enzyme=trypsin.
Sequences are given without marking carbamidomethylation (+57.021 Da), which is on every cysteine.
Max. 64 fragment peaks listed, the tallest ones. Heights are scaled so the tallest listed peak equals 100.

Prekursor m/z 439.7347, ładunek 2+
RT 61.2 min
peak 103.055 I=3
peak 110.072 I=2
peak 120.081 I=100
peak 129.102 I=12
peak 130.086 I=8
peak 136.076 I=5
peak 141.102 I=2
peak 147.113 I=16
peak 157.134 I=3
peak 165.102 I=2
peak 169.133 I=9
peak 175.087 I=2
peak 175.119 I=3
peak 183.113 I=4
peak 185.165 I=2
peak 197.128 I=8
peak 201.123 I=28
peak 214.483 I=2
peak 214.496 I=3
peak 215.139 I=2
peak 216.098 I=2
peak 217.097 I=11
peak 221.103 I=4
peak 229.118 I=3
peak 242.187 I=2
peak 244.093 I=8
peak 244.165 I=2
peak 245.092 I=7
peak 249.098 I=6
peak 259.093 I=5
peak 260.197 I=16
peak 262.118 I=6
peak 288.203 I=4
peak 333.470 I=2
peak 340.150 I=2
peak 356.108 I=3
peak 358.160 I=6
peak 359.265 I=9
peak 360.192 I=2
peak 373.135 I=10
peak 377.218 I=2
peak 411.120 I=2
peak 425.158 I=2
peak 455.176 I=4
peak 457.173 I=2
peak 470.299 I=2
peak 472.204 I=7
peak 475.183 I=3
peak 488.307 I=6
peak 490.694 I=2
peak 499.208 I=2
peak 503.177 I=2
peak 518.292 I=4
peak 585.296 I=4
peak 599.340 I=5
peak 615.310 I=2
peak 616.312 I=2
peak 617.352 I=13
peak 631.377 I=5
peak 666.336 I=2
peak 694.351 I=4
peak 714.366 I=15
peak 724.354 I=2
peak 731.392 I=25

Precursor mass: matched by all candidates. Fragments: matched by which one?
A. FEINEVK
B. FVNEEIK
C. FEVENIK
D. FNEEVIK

FNEEVIK, listed as D. Matched fragment ions of the b and y series: 2 for A, 4 for B, 3 for C and 7 for D.

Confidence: almost certain
Identified fragments: imm(F) at 120.081 | y1-H2O at 129.102 | y1-NH3 at 130.086 | y1 at 147.113 | int(EV-CO) at 201.123 | int(NE-CO) at 216.098 | int(EV) at 229.118 | y2-H2O at 242.187 | int(NE) at 244.093 | b2-NH3 at 245.092 | int(EE) at 259.093 | y2 at 260.197 | b2 at 262.118 | int(EEV-H2O) at 340.150 | int(EEV) at 358.160 | y3 at 359.265 | int(NEE) at 373.135 | y4-H2O at 470.299 | int(NEEV) at 472.204 | y4 at 488.307 | b4-NH3 at 503.177 | y5-H2O at 599.340 | y5 at 617.352 | y6-NH3 at 714.366 | y6 at 731.392